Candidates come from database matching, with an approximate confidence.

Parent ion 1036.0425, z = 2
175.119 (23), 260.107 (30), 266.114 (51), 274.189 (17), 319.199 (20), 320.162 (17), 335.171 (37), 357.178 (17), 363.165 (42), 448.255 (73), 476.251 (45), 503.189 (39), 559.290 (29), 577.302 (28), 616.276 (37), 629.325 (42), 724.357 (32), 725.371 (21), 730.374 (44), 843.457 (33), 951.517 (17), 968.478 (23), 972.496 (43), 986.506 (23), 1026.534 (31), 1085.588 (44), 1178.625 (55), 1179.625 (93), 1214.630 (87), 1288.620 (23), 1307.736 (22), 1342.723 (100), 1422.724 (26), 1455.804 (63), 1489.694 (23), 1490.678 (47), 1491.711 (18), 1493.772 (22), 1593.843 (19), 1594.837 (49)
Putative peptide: MQQDIIKEIEITPEEVR [0.99]
Elemental formula: C89H151N23O31S; Calculated mass: 2070.0667 Da; Mass error: +1.8 ppm; Backbone bonds with an ion: 12 of 16; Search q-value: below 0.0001; Residues the ladder does not order: M1-Q2, Q3-D4, P13-E15
Identified fragments:
175.12: y1
260.11: b2
274.19: y2
357.18: QDI internal
503.19: b4
616.28: b5
629.33: y5
730.37: y6
843.46: y7
968.48: b8-H2O
972.50: y8
986.51: b8
1085.59: y9
1214.63: y10
1342.72: y11
1455.80: y12

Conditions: Sample species: Maribacter sp. MAR_2009_72. Sample conditions: strain: MAR_2009_72 (DSM 29384); material: cells; medium: HaHa_100V with 0.3 g/L casamino acids; treatment: galactose; dose: 2 g/L; time: harvest at OD600 0.25. Digestion was done with trypsin. For these measurements the instrument was Q Exactive HF and fragmentation was done by HCD.